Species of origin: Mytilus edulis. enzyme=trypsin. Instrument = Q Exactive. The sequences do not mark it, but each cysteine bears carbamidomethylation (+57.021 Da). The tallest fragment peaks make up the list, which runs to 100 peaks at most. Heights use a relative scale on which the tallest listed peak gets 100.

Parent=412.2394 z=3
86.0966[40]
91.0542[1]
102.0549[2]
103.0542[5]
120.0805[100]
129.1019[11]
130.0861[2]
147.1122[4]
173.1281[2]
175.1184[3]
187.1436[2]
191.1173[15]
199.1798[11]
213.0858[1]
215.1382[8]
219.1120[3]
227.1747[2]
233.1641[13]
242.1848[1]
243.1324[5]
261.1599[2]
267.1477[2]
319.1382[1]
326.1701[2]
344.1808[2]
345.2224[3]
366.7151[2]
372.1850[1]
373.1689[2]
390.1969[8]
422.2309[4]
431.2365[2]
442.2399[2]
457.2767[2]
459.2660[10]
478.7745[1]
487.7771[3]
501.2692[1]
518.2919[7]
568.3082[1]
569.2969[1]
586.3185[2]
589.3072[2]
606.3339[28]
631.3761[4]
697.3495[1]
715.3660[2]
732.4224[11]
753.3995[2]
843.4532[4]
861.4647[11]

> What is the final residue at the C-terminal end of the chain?
K, that is, lysine.

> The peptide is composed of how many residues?
The peptide is 10 residues long.

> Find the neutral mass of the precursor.
1233.696 Da, from (m/z − 1.00728) × 3.

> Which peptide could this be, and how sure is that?
FLIETLKNEK
Match probability: 99%

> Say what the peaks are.
86.0966 imm. L/I; 102.0549 imm. E; 120.0805 imm. F; 129.1019 y_1-H2O; 130.0861 y_1-NH3; 147.1122 y_1; 187.1436 int. TL-CO; 199.1798 int. LI-CO; 215.1382 int. TL; 227.1747 int. LI; 233.1641 a_2; 242.1848 int. LK; 243.1324 int. IE; 261.1599 b_2; 326.1701 int. IET-H2O; 344.1808 int. IET; 366.7151 y_6²⁺; 372.1850 y_3-H2O; 373.1689 y_3-NH3; 390.1969 y_3; 422.2309 y_7-H2O²⁺; 431.2365 y_7²⁺; 457.2767 int. TLKN; 478.7745 y_8-H2O²⁺; 487.7771 y_8²⁺; 501.2692 y_4-NH3; 518.2919 y_4; 586.3185 b_5-H2O; 631.3761 y_5; 732.4224 y_6; 843.4532 y_7-H2O; 861.4647 y_7

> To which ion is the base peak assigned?
At m/z 120.0805: imm. F, corresponding to the immonium ion of phenylalanine.

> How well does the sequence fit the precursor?
The m/z should be 412.2396 in theory, so the error is -0.4 ppm.

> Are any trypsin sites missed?
1, after K7.

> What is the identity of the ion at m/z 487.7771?
It is y_8²⁺ at m/z 487.7771: the last 8 residues (IETLKNEK), charge 2+.